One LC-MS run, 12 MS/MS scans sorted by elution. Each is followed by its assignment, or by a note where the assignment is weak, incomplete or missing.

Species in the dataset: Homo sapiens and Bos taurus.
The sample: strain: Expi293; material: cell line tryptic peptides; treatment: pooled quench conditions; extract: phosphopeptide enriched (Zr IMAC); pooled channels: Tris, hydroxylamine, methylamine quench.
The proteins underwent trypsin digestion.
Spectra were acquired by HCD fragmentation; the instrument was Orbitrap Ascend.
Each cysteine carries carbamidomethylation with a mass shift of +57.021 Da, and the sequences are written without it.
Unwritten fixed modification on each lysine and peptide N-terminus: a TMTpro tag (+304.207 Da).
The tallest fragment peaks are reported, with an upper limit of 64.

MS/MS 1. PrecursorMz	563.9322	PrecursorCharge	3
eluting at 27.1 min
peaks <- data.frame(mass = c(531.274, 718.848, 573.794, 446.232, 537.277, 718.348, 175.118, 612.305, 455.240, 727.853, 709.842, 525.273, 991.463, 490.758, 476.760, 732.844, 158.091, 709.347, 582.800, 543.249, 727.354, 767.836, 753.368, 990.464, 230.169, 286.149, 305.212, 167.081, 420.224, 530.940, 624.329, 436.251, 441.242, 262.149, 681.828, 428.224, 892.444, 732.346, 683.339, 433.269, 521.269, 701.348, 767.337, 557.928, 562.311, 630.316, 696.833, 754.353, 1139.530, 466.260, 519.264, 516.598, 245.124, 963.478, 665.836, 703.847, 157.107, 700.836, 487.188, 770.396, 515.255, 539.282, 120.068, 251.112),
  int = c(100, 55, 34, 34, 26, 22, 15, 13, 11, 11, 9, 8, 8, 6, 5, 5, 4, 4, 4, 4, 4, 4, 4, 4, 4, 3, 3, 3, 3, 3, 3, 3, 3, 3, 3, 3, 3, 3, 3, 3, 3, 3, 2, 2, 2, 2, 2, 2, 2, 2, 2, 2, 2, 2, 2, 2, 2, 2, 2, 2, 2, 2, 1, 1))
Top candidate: MTSERAPS[Phospho]PSSR [98%]
Calculated monoisotopic mass: 1688.7878 Da | Precursor mass error: -7.7 ppm | Backbone bonds with an ion: 9 of 11 | Observed mass: 1688.775 Da
Peak assignments: 157.107 = y1-18, 158.091 = y1-17, 175.118 = y1, 245.124 = y2-17, 262.149 = y2, 286.149 = internal-ER, 305.212 = whole tag, 420.224 = y8-98(2+), 428.224 = y4-18, 436.251 = b1, 446.232 = y4, 455.240 = b5(2+), 490.758 = b6(2+), 515.255 = y5-98, 531.274 = prec-98(3+), 539.282 = b7(2+), 557.928 = prec-18(3+), 573.794 = b8-98(2+), 612.305 = y6-98, 624.329 = b3, 665.836 = b10-98(2+), 683.339 = y7-98, 709.347 = b11-98(2+), 753.368 = b4, 892.444 = b5-17, 963.478 = b6-17

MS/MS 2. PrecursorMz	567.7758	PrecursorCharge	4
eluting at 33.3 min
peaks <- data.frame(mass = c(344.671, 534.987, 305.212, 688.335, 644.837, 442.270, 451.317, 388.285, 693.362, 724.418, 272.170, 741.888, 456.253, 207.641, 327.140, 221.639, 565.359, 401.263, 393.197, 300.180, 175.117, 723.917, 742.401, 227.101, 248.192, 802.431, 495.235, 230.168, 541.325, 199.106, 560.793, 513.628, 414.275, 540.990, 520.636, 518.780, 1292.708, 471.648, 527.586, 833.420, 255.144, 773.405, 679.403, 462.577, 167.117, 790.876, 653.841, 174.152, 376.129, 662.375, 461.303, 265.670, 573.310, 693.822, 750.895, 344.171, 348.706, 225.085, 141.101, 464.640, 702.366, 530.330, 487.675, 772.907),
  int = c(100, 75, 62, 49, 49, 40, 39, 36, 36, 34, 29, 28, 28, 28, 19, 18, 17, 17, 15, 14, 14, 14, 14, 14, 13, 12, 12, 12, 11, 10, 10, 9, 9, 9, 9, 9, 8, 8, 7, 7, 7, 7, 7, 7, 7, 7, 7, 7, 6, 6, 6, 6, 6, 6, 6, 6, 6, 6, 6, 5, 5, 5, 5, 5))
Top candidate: HMDPPPAPVQDRS[Phospho]PSPR [95%]
Calculated monoisotopic mass: 2267.0843 Da | Precursor mass error: -4.5 ppm | Backbone bonds with an ion: 8 of 16 | Observed mass: 2267.074 Da
Peak assignments: 175.117 = y1, 221.639 = b1(2+), 255.144 = y2-17, 272.170 = y2, 305.212 = whole tag, 344.671 = b3(2+), 393.197 = b4(2+), 414.275 = a1, 442.270 = b1, 456.253 = y4, 495.235 = y13(3+), 527.586 = y14(3+), 560.793 = y10-98(2+), 573.310 = b2, 644.837 = y12-98(2+), 688.335 = b3, 693.362 = y13-98(2+), 693.822 = y12(2+), 741.888 = y14-98(2+), 790.876 = y14(2+)

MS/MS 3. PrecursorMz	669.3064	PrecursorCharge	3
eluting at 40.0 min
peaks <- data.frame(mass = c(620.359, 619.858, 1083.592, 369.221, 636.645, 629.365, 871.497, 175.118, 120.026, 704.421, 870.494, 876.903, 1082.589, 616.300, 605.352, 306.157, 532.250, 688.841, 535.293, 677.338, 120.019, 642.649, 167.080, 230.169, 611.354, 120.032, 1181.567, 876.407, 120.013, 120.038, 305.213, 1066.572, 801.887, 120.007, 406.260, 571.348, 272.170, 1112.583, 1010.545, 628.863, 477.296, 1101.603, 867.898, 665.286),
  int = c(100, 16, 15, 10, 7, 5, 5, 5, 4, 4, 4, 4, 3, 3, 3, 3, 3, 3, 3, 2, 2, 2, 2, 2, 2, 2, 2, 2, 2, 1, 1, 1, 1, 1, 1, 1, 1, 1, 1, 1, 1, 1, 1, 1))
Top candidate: QEDVGFRGNS[Phospho]PEMR [90%]
Calculated monoisotopic mass: 2004.9049 Da | Precursor mass error: -3.8 ppm | Backbone bonds with an ion: 4 of 13 | Observed mass: 2004.897 Da
Peak assignments: 175.118 = y1, 305.213 = whole tag, 306.157 = y2, 532.250 = y4, 616.300 = y11-98(2+), 636.645 = prec-98(3+), 665.286 = y11(2+), 677.338 = b3, 688.841 = b10-98(2+), 801.887 = b12-98(2+)

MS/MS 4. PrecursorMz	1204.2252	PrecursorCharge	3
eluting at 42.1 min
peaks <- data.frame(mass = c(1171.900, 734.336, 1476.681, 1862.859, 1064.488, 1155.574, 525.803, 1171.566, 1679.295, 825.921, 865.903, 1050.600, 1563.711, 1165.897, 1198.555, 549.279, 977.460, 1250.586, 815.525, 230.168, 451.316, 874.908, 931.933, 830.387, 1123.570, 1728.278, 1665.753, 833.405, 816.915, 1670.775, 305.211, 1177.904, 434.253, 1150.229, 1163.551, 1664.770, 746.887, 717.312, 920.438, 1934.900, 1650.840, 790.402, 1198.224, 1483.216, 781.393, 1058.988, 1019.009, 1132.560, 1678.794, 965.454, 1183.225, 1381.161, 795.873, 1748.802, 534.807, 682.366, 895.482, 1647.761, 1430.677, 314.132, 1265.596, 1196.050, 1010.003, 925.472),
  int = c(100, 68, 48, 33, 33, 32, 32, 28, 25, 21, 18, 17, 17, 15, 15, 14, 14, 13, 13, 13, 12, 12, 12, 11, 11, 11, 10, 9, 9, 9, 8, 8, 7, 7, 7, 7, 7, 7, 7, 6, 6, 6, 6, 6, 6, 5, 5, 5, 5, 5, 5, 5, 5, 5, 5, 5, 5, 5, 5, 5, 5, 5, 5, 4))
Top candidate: EDKS[Phospho]PSEESAPTTSPESVSGSVPSSGSSGR [95%]; or EDKSPS[Phospho]EESAPTTSPESVSGSVPSSGSSGR [5%]
Calculated monoisotopic mass: 3609.6816 Da | Precursor mass error: -7.7 ppm | Backbone bonds with an ion: 14 of 29 | Observed mass: 3609.654 Da
Peak assignments, assuming the first: 305.211 = whole tag, 314.132 = internal-PSE, 434.253 = b1, 525.803 = b4-98(2+), 549.279 = b2, 682.366 = b7-98(2+), 717.312 = y8-17, 734.336 = y8, 746.887 = b8-98(2+), 790.402 = b9-98(2+), 795.873 = b8(2+), 825.921 = b10-98(2+), 830.387 = b9-18(2+), 833.405 = y9, 865.903 = b10-18(2+), 874.908 = b10(2+), 920.438 = y10, 931.933 = y20(2+), 977.460 = y11, 1019.009 = b14-98(2+), 1050.600 = b4-98, 1058.988 = b14-18(2+), 1064.488 = y12, 1163.551 = y13, 1171.566 = prec-98(3+), 1171.900 = prec-98(3+) 13C, 1198.224 = prec-18(3+), 1198.555 = prec-17(3+), 1250.586 = y14, 1476.681 = y16, 1563.711 = y17, 1650.840 = b10-98, 1664.770 = y18, 1748.802 = b10, 1862.859 = y20

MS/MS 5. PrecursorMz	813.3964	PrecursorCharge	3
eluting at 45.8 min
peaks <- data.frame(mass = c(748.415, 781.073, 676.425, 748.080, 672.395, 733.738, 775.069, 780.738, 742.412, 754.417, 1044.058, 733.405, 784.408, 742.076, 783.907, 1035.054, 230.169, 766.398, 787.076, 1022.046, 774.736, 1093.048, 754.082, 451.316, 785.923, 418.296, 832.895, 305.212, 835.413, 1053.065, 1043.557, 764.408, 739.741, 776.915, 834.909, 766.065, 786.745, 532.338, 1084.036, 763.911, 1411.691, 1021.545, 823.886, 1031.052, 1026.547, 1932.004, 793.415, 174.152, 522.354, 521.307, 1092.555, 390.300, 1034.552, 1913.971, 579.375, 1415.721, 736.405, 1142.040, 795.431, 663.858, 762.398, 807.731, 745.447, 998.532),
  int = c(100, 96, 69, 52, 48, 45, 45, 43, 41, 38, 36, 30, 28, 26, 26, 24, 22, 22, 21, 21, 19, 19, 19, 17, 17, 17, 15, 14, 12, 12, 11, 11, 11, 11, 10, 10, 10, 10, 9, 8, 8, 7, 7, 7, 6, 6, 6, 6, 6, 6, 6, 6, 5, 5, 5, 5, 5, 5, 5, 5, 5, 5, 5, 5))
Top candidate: LNAS[Phospho]PAAREEATS[Phospho]PGAK [95%]
Calculated monoisotopic mass: 2437.1901 Da | Precursor mass error: -9.3 ppm | Backbone bonds with an ion: 7 of 16 | Observed mass: 2437.167 Da
Peak assignments: 305.212 = whole tag, 390.300 = a1, 418.296 = b1, 451.316 = y1, 522.354 = y2, 532.338 = b2, 579.375 = y3, 672.395 = b4-98, 676.425 = y4, 745.447 = y5-98, 780.738 = prec-98(3+), 781.073 = prec-98(3+) 13C, 785.923 = y13-98(2+), 832.895 = b13-98(2+), 834.909 = y13(2+), 835.413 = y13(2+) 13C, 1411.691 = y10-18

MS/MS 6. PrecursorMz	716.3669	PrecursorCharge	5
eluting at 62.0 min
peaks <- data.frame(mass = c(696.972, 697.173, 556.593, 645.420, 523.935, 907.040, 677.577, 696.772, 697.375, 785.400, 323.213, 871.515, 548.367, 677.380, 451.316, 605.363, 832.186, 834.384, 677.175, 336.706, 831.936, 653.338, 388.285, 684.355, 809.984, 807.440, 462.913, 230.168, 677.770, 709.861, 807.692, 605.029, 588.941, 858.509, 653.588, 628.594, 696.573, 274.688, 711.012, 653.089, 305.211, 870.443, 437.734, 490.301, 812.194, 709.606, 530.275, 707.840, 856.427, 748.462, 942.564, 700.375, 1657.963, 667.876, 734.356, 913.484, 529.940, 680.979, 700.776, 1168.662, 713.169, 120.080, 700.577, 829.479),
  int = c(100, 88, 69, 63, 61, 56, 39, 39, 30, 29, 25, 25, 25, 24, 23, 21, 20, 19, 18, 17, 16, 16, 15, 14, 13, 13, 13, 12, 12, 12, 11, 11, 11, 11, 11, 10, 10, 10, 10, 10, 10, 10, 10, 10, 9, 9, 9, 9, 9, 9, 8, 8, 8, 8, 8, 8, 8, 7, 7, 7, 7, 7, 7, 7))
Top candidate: RAAS[Phospho]SDQLRDNS[Phospho]PPPAFKPEPPK [80%]; or RAASS[Phospho]DQLRDNS[Phospho]PPPAFKPEPPK [5%]
Observed mass: 3576.798 Da
Peak assignments, assuming the first: 120.080 = F immonium, 274.688 = y2(2+), 305.211 = whole tag, 323.213 = y3(2+), 336.706 = b4-98(2+), 437.734 = b6-98(2+), 451.316 = y1, 548.367 = y2, 605.029 = y11(3+), 605.363 = y11(3+) 13C, 645.420 = y3, 696.772 = prec-98(5+), 696.972 = prec-98(5+) 13C, 697.173 = prec-98(5+) 13C2, 697.375 = prec-98(5+) 13C3, 748.462 = internal-PAFK, 809.984 = y9(2+), 834.384 = b12-98(2+), 858.509 = y10(2+), 871.515 = y5, 907.040 = y11(2+), 942.564 = internal-PPPAFK

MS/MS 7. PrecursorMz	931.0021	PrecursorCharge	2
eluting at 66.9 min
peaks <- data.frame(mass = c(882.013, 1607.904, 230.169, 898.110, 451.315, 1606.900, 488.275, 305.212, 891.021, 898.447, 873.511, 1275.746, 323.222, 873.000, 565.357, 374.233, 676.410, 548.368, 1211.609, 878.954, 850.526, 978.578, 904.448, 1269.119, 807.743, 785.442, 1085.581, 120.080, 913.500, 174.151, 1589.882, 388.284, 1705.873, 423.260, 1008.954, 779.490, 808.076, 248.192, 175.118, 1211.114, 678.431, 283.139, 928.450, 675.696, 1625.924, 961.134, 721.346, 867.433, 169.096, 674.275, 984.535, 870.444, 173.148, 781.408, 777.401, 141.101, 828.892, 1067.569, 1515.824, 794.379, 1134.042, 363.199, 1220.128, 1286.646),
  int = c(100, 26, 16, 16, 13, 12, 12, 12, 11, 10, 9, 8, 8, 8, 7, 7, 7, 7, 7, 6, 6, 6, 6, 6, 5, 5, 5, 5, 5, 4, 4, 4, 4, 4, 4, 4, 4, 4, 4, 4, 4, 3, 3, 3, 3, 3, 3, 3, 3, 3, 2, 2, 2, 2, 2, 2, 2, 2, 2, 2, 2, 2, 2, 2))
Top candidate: S[Phospho]NPSIQATLNK [99%]
Calculated monoisotopic mass: 1860.0003 Da | Precursor mass error: -5.7 ppm | Backbone bonds with an ion: 6 of 10 | Observed mass: 1859.990 Da
Peak assignments: 305.212 = whole tag, 451.315 = y1, 488.275 = b2-98, 565.357 = y2, 779.490 = y4, 785.442 = b5-98, 850.526 = y5, 882.013 = prec-98(2+), 913.500 = b6-98, 978.578 = y6, 984.535 = b7-98, 1085.581 = b8-98, 1275.746 = y9

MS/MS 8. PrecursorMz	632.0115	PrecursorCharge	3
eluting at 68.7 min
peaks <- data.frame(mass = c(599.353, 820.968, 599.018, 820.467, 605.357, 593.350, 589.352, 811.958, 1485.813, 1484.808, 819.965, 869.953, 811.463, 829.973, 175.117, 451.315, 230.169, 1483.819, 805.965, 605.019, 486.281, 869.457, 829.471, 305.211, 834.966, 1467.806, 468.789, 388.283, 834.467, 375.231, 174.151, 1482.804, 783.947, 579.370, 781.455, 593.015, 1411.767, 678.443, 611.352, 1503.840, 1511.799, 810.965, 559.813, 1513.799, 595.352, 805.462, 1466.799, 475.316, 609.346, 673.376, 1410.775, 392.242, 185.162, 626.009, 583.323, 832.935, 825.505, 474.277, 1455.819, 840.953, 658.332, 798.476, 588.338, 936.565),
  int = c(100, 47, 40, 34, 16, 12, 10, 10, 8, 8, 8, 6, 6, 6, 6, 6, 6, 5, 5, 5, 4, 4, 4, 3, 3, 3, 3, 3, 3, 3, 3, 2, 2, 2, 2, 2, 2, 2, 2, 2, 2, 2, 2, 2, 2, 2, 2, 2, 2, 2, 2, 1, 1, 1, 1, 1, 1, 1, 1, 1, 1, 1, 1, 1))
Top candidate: GSRPLSS[Phospho]FVQK [60%]; or GSRPLS[Phospho]SFVQK [40%]
Observed mass: 1893.013 Da
Peak assignments, assuming the first: 305.211 = whole tag, 451.315 = y1, 486.281 = b7-98(2+), 559.813 = b8-98(2+), 579.370 = y2, 588.338 = b3-17, 599.353 = prec-98(3+), 605.357 = b3, 609.346 = b9-98(2+), 626.009 = prec-18(3+), 658.332 = b9(2+), 673.376 = b10-98(2+), 678.443 = y3, 798.476 = b5-17, 825.505 = y4

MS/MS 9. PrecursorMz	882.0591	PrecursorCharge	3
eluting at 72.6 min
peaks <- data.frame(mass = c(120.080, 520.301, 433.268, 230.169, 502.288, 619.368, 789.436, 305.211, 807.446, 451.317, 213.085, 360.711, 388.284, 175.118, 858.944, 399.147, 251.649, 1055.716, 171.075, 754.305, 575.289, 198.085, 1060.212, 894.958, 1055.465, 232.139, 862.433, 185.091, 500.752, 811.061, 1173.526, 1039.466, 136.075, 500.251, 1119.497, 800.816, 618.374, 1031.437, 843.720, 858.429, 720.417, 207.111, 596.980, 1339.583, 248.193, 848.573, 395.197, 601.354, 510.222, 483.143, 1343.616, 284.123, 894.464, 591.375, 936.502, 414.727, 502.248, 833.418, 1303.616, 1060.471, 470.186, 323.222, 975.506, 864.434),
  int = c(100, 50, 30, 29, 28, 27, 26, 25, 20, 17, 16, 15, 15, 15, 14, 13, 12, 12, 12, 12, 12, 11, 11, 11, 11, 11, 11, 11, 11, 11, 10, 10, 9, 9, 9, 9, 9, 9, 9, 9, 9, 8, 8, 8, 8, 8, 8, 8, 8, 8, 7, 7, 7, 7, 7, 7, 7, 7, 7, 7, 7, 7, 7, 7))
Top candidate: SLHGEFSASDS[Phospho]S[Phospho]LTDIQETR [10%]; or SLHGEFSAS[Phospho]DSS[Phospho]LTDIQETR [10%]; or SLHGEFSAS[Phospho]DS[Phospho]SLTDIQETR [10%]; or SLHGEFS[Phospho]AS[Phospho]DSSLTDIQETR [5%]; or other [65%]
Observed mass: 2643.155 Da
Peak assignments, assuming the first: 120.080 = F immonium, 175.118 = y1, 414.727 = b5(2+), 862.433 = y7, 975.506 = b6

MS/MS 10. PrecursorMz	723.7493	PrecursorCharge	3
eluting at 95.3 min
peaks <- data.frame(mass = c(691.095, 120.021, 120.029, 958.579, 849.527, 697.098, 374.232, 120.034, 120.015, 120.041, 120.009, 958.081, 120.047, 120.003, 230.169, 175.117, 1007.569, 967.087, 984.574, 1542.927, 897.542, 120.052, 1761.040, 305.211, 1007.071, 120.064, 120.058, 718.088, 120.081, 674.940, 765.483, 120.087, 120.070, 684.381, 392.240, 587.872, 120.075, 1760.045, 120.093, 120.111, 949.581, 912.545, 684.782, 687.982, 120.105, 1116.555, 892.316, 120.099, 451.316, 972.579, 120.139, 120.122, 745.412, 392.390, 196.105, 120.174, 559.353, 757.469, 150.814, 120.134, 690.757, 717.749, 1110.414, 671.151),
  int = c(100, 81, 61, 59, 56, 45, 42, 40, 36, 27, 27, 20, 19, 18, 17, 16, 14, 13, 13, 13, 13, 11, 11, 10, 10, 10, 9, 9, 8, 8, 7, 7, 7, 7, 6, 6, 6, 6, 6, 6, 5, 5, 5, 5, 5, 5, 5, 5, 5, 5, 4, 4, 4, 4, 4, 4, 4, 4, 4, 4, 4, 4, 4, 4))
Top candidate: S[Phospho]PALKSPLQSVVVR [90%]
Calculated monoisotopic mass: 2168.2579 Da | Precursor mass error: -14.7 ppm | Backbone bonds with an ion: 6 of 13 | Observed mass: 2168.226 Da
Peak assignments: 175.117 = y1, 305.211 = whole tag, 392.240 = y7-17(2+), 559.353 = y5, 587.872 = b6-98(2+), 691.095 = prec-98(3+), 717.749 = prec-18(3+), 718.088 = prec-18(3+) 13C, 765.483 = y11(2+), 849.527 = y13(2+), 897.542 = y8, 984.574 = y9

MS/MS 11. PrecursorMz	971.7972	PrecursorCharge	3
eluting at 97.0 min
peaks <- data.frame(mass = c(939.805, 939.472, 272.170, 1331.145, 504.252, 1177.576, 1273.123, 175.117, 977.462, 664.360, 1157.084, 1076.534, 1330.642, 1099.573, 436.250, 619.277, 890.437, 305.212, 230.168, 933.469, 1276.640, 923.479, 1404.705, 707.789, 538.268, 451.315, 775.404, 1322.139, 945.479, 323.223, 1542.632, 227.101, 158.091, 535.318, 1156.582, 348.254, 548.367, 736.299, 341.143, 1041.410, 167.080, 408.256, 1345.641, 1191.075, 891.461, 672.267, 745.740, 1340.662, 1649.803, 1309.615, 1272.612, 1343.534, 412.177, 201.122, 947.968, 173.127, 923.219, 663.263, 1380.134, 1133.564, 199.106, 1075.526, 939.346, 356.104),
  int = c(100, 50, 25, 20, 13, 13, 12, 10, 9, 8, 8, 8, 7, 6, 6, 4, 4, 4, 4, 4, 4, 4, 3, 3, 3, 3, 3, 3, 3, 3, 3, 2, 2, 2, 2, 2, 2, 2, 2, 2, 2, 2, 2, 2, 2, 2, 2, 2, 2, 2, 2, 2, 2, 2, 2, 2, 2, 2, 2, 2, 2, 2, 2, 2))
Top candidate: MVEPENAVTITPLRPEDDYS[Phospho]PR [90%]
Calculated monoisotopic mass: 2912.3952 Da | Precursor mass error: -8.7 ppm | Backbone bonds with an ion: 7 of 21 | Observed mass: 2912.370 Da
Peak assignments: 158.091 = y1-17, 175.117 = y1, 272.170 = y2, 305.212 = whole tag, 341.143 = internal-PEN, 408.256 = a1, 412.177 = internal-PENA, 436.250 = b1, 504.252 = y4-98, 535.318 = b2, 619.277 = y5-98, 664.360 = b3, 1075.526 = b7, 1076.534 = y19-98(2+), 1156.582 = b18(2+), 1272.612 = b20-98(2+)

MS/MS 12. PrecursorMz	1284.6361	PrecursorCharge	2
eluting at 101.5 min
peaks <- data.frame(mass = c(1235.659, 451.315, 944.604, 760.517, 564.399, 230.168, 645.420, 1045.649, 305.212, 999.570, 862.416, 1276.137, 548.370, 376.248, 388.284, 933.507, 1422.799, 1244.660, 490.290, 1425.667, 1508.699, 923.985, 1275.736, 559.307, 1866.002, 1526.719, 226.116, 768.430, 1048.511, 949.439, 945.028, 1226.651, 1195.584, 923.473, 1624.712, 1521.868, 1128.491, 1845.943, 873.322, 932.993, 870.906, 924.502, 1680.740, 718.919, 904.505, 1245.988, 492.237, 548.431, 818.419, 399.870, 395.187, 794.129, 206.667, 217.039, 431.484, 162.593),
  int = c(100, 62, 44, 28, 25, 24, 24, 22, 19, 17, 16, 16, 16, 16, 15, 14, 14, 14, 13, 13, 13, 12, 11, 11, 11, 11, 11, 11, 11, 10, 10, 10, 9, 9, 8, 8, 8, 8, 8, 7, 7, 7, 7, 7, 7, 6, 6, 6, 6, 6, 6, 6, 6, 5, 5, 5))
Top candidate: ANS[Phospho]TSDSVFTETPSPVLK [70%]; or ANSTS[Phospho]DSVFTETPSPVLK [15%]; or ANST[Phospho]SDSVFTETPSPVLK [10%]
Observed mass: 2567.258 Da
Peak assignments, assuming the first: 305.212 = whole tag, 376.248 = b1, 451.315 = y1, 490.290 = b2, 559.307 = b3-98, 564.399 = y2, 760.517 = y4, 862.416 = b6-98, 944.604 = y6, 949.439 = b7-98, 1045.649 = y7, 1048.511 = b8-98, 1195.584 = b9-98, 1235.659 = prec-98(2+), 1275.736 = y9, 1276.137 = prec-17(2+), 1422.799 = y10, 1425.667 = b11-98, 1521.868 = y11, 1526.719 = b12-98